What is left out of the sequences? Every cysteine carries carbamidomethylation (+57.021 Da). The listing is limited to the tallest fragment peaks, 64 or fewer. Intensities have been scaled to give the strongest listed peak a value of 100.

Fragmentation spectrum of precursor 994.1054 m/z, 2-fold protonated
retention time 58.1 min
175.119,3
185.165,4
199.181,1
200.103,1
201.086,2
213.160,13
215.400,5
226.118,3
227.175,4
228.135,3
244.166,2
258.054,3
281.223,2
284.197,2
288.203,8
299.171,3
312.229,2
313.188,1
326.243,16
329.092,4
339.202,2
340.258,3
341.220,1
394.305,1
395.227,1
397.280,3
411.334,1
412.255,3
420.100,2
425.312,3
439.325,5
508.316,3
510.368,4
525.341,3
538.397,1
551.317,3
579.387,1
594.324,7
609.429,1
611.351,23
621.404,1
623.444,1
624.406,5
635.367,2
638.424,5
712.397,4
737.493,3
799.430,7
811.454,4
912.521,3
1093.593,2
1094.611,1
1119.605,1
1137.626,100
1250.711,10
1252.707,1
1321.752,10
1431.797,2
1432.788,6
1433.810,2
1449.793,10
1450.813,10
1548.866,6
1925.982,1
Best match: VLLLVQALPQISTPPEIR (prob. 0.99)
Elemental formula: C92H159N23O25
Mass error: +4.3 ppm
Share of listed intensity explained: 76%
Bond coverage: 13 of 17
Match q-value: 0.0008
Species: Mus musculus
Neutral mass: 1986.196 Da
Ion assignments: y10+ 1137.626, y5+ 611.351, b3+ 326.243, b2+ 213.160, y11+ 1250.711, y12+ 1321.752, y13+ 1449.793, y2+ 288.203, y5-NH3+ 594.324, y7+ 799.430, y14+ 1548.866, y13-NH3+ 1432.788, b4+ 439.325, y6+ 712.397, internal LL 227.175, a2+ 185.165, internal LLL 340.258, internal LVQA 412.255, b7+ 737.493, y1+ 175.119, internal PQ 226.118, y8+ 912.521, internal VQ 228.135, internal VQA 299.171, y13-H2O+ 1431.797, internal LPQ 339.202, b5+ 538.397, internal QAL 313.188, internal LVQ 341.220, internal LL-CO 199.181, a4+ 411.334, internal QA 200.103

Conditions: The biological source of the sample is Mus musculus. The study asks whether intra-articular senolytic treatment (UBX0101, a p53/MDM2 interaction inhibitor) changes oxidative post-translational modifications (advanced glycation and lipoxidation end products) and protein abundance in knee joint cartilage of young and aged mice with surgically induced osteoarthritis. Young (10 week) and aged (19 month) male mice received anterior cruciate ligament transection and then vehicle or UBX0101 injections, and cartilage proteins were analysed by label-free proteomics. The protease used was trypsin. Recorded on Q Exactive HF.